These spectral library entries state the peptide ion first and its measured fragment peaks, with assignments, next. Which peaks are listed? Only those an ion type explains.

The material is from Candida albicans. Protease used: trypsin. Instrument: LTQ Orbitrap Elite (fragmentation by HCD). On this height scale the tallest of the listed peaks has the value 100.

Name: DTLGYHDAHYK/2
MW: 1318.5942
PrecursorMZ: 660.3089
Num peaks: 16
110.0723 100 H immonium
129.1033 100 y1-H2O
130.0873 37 y1-NH3
136.0766 57 Y immonium
147.1137 76 y1
189.0882 33 a2
199.0723 16 b2-H2O
217.0831 34 b2
310.1778 32 y2
387.1912 17 b4
447.2387 19 y3
495.7286 20 y8 2+
518.2765 19 y4
633.2988 18 y5
770.3639 25 y6
990.4476 41 y8
ID confidence: confident, 99%

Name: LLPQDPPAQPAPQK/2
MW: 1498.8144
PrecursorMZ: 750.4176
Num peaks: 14
129.1032 7 y1-H2O
147.1136 8 y1
199.1817 14 a2
258.1461 9 y2-NH3
341.1474 92 int(PQD)
372.2262 37 y3
394.2113 13 int(PPAQ)
467.2642 17 y9 2+
540.3174 27 y5
562.3013 10 int(PPAQPA)
637.3336 30 y12 2+
836.4670 16 y8
933.5199 100 y9
1048.5498 21 y10
ID confidence: confident, 99%

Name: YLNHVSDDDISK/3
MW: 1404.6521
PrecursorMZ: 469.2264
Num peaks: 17
110.0721 26 H immonium
129.1030 22 y1-H2O
130.0870 12 y1-NH3
136.0764 100 Y immonium
147.1135 17 y1
173.1294 26 int(IS-CO)
201.1244 10 int(IS)
216.1349 4 y2-H2O
234.1459 17 y2
249.1608 12 a2
252.1104 11 int(NH)
351.1791 3 int(NHV)
365.1949 7 int(LNH)
433.1227 5 int(SDDD)
508.2399 5 y9 2+
779.3449 10 y7
878.4136 5 y8
ID confidence: confident, 99%